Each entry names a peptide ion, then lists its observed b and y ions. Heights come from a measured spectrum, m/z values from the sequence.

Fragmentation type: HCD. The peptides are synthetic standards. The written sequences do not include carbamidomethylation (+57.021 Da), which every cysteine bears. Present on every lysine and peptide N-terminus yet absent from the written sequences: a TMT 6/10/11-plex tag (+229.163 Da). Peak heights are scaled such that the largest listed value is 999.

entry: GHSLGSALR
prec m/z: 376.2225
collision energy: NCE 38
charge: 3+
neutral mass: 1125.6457
m/z, Int., Annotation
175.119, 589, y1
212.629, 699, b2 2+
256.145, 230, b3 2+
287.192, 539, b1
288.203, 120, y2
341.198, 30, b5 2+
359.240, 130, y3
424.251, 789, b2
446.272, 180, y4
503.294, 999, y5
511.283, 250, b3
616.378, 150, y6
703.410, 70, y7

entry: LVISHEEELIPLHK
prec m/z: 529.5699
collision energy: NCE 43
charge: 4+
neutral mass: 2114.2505
m/z, Int., Annotation
257.171, 999, y2 2+
313.713, 100, y3 2+
343.254, 290, b1
362.239, 180, y4 2+
376.276, 969, y1
390.252, 320, b5 2+
418.781, 10, y5 2+
442.323, 380, b2
454.774, 470, b6 2+
513.335, 599, y2
519.295, 569, b7 2+
555.407, 240, b3
583.816, 819, b8 2+
626.419, 90, y3
640.358, 140, b9 2+
642.439, 320, b4
723.471, 210, y4
779.498, 50, b5
836.556, 10, y5
908.540, 20, b6
1166.625, 10, b8

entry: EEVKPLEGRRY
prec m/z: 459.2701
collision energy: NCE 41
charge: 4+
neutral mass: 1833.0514
m/z, Int., Annotation
182.081, 20, y1
276.156, 549, y4 2+
338.182, 110, y2
340.677, 10, y5 2+
359.213, 330, b1
397.219, 20, y6 2+
416.586, 10, y8 3+
445.746, 120, y7 2+
449.608, 40, y9 3+
472.794, 839, b4 2+
488.255, 999, b2
492.623, 50, y10 3+
494.283, 10, y3
499.633, 60, b9 3+
521.321, 30, b5 2+
551.305, 60, y4
577.863, 80, b6 2+
587.324, 270, b3
624.375, 20, y8 2+
642.384, 100, b7 2+
738.430, 10, y10 2+
793.432, 20, y6
890.484, 80, y7

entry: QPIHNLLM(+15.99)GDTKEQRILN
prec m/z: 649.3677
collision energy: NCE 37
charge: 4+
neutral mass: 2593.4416
m/z, Int., Annotation
133.061, 20, y1
353.216, 539, b4 2+
358.229, 340, b1
359.229, 50, y3
410.237, 999, b5 2+
455.282, 80, b2
466.779, 290, b6 2+
515.330, 20, y4
523.321, 40, b7 2+
565.348, 40, y7 2+
568.366, 500, b3
596.839, 10, b8 2+
615.872, 160, y8 2+
625.350, 10, b9 2+
643.389, 60, y5
651.361, 10, b13 3+
673.385, 20, y9 2+
676.368, 10, y15 3+
701.896, 100, y10 2+
705.424, 60, b4
772.431, 10, y6
775.414, 80, y11 2+
819.467, 10, b5
831.956, 50, y12 2+
888.498, 30, y13 2+
945.519, 20, y14 2+

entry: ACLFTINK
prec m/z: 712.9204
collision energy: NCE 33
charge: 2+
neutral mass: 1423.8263
m/z, Int., Annotation
301.207, 899, b1
376.276, 689, y1
461.238, 939, b2
490.319, 999, y2
574.322, 759, b3
603.403, 569, y3
721.390, 869, b4
822.438, 679, b5
851.519, 749, y5
935.522, 450, b6
964.603, 340, y6
1049.565, 230, b7
1124.634, 410, y7

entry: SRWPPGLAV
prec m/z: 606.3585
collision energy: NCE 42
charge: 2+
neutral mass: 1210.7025
m/z, Int., Annotation
118.086, 382, y1
189.123, 529, y2
317.202, 147, b1
378.721, 397, b4 2+
427.248, 279, b5 2+
455.758, 999, b6 2+
473.303, 646, b2
512.300, 543, b7 2+
547.819, 206, b8 2+
553.334, 970, y6
659.383, 118, b3
739.414, 132, y7
910.510, 455, b6
1023.594, 132, b7

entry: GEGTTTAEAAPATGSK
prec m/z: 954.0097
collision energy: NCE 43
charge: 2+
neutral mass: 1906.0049
m/z, Int., Annotation
287.192, 430, b1
376.276, 500, y1
416.234, 490, b2
463.308, 200, y2
473.256, 250, b3
520.329, 500, y3
574.303, 430, b4
621.377, 320, y4
675.351, 340, b5
692.414, 160, y5
776.399, 330, b6
789.467, 999, y6
847.436, 450, b7
860.504, 200, y7
976.478, 789, b8
1047.516, 490, b9
1118.553, 250, b10

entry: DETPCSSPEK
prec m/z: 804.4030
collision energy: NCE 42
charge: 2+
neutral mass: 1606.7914
m/z, Int., Annotation
345.197, 699, b1
376.276, 699, y1
474.240, 999, b2
575.287, 599, b3
602.371, 959, y3
689.403, 320, y4
776.435, 220, y5
832.371, 100, b5
919.403, 140, b6
936.466, 100, y6
1006.435, 120, b7
1033.519, 420, y7

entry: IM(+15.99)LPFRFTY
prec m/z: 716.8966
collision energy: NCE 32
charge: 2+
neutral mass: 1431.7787
m/z, Int., Annotation
182.081, 50, y1
283.129, 130, y2
343.254, 360, b1
430.197, 20, y3
490.290, 140, b2
502.302, 220, b6 2+
575.836, 40, b7 2+
586.298, 30, y4
603.374, 999, b3
626.360, 140, b8 2+
733.367, 10, y5
830.420, 310, y6
847.495, 80, b5
943.504, 140, y7
1090.539, 130, y8

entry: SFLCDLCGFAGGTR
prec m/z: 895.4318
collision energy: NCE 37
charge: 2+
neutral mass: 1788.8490
m/z, Int., Annotation
175.119, 599, y1
276.167, 60, y2
317.202, 929, b1
333.188, 80, y3
390.210, 200, y4
461.247, 180, y5
464.271, 809, b2
577.355, 470, b3
608.315, 80, y6
665.337, 230, y7
737.385, 160, b4
825.367, 190, y8
852.412, 999, b5
938.451, 919, y9
965.496, 210, b6
1053.478, 150, y10
1125.527, 100, b7
1182.548, 180, b8
1213.509, 240, y11
1326.593, 150, y12
1329.617, 70, b9
1400.654, 40, b10
1457.675, 30, b11
1473.661, 120, y13
1514.697, 10, b12
1615.745, 70, b13

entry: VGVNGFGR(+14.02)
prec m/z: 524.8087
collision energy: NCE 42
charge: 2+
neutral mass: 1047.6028
m/z, Int., Annotation
189.135, 999, y1
246.156, 60, y2
329.239, 230, b1
386.260, 300, b2
450.246, 80, y4
485.328, 300, b3
564.289, 100, y5
599.371, 180, b4
656.393, 430, b5
663.357, 70, y6
720.379, 410, y7
803.461, 100, b6

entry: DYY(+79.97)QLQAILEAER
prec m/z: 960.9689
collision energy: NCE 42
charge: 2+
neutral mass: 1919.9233
m/z, Int., Annotation
175.119, 849, y1
304.162, 130, y2
345.197, 999, b1
375.199, 500, y3
504.241, 150, y4
508.260, 470, b2
617.325, 180, y5
730.409, 100, y6
751.290, 330, b3
801.446, 210, y7
879.349, 619, b4
929.505, 170, y8
992.433, 290, b5
1042.589, 140, y9
1120.491, 200, b6
1170.648, 70, y10
1191.528, 160, b7

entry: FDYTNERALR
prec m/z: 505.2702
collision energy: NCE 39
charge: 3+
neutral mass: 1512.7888
m/z, Int., Annotation
175.119, 500, y1
258.174, 180, y4 2+
288.203, 80, y2
322.696, 40, y5 2+
359.240, 250, y3
377.239, 110, b1
379.717, 40, y6 2+
430.241, 30, y7 2+
492.266, 999, b2
511.773, 809, y8 2+
515.341, 20, y4
569.286, 110, y9 2+
578.285, 160, b7 2+
613.804, 70, b8 2+
655.329, 270, b3
670.346, 110, b9 2+
756.377, 70, b4
758.427, 10, y6
870.419, 40, b5
999.462, 30, b6